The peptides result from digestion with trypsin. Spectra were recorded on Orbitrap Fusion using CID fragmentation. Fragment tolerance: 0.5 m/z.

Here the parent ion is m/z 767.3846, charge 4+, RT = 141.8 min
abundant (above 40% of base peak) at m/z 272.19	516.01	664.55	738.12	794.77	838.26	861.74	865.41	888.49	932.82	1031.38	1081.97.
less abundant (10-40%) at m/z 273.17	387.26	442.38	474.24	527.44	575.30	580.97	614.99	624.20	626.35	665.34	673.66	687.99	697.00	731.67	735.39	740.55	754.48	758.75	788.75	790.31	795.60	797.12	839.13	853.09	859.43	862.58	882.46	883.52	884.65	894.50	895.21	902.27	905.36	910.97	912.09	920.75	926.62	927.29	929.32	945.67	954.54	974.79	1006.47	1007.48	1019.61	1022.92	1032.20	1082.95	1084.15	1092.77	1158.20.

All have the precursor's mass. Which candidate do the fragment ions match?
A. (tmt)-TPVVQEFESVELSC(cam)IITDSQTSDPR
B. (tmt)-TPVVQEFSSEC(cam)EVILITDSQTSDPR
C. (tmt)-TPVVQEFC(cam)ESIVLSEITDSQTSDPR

(tmt)-TPVVQEFESVELSC(cam)IITDSQTSDPR, listed as A. The matched b and y ions number 18 for A, 13 for B and 12 for C.

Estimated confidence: 99%
Explained peaks: [(272.19, "y2"), (387.26, "y3"), (474.24, "y4"), (516.01, "b7(2+)"), (527.44, "b3"), (575.30, "y5"), (626.35, "b4"), (697.00, "y12(2+)"), (738.12, "b11(2+)"), (740.55, "y13(2+)"), (754.48, "b5"), (790.31, "y7"), (794.77, "b12(2+)"), (797.12, "y14(2+)"), (838.26, "b13(2+)"), (861.74, "y15(2+)"), (883.52, "b6"), (884.65, "b6 13C"), (905.36, "y8"), (910.97, "y16(2+)"), (954.54, "y17(2+)"), (974.79, "b15(2+)"), (1006.47, "y9"), (1007.48, "y9 13C"), (1031.38, "b16(2+)"), (1081.97, "b17(2+)"), (1092.77, "y19(2+)")]